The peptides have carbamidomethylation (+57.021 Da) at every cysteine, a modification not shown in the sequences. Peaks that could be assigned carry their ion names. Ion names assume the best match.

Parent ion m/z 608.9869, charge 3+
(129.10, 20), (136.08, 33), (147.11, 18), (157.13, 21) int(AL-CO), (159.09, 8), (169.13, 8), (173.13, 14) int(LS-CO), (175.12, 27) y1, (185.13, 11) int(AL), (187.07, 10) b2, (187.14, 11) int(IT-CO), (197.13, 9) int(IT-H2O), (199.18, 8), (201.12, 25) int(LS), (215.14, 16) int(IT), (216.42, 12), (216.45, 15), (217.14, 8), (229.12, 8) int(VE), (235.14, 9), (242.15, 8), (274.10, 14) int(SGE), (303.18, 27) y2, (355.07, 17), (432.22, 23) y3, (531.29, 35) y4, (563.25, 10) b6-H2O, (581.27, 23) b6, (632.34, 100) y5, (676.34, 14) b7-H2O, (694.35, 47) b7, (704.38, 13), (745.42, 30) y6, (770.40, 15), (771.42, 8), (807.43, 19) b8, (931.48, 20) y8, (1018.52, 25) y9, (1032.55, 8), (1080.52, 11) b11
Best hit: EGHSVALLSGEITVEQR (confident, 99%)
Calculated mass: 1823.9377 Da
Precursor mass error: +0.6 ppm
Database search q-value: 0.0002
Order not fixed by the main ion series: E1-G2, H3-A6, G10-E11

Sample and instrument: Proteolytic enzyme: trypsin. Data were collected with HCD fragmentation on Q Exactive HF-X.